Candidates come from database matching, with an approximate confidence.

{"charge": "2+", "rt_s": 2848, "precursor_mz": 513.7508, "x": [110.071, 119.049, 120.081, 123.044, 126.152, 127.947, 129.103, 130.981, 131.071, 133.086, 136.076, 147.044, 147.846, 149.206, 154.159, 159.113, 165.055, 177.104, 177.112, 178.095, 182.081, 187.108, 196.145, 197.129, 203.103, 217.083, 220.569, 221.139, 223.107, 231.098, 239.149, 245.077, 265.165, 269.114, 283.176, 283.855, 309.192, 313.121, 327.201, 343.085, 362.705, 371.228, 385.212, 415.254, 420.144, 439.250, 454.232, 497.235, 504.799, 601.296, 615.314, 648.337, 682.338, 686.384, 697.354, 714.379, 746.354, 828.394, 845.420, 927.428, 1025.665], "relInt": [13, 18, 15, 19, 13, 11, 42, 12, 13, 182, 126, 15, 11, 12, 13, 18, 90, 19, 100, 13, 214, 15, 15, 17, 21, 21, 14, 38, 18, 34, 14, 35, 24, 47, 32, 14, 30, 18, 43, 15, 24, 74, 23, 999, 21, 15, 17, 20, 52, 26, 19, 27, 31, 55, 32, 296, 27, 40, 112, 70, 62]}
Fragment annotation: 136.076 [Imm-Y] | 159.113 [a2] | 182.081 [y1] | 187.108 [b2] | 313.121 [y2] | 601.296 [b6] | 686.384 [a7] | 697.354 [b7-NH3] | 714.379 [b7] | 828.394 [b8-NH3] | 845.420 [b8] | 927.428 [y8]
Peptide matches:
  VSDKGNLMY: 98%
Mods: none
Precursor mass error: +1.8 ppm
Intensity explained: 29%
Bond coverage: 5 of 8
From protein: Glutamate receptor ionotropic, NMDA 2A (GRIN2A, Q12879)
Precursor neutral mass: 1025.487 Da

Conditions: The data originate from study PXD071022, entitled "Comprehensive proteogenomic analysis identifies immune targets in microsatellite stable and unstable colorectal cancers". In terms of species, the sample is from Homo sapiens. Conditions of this sample: material: primary tumor tissue (colon); clinical group: colorectal signet ring cell carcinoma; extract: HLA class I peptides (W6/32 immunoprecipitation). The peptides were analyzed without enzymatic digestion. Spectrometer: Orbitrap Ascend.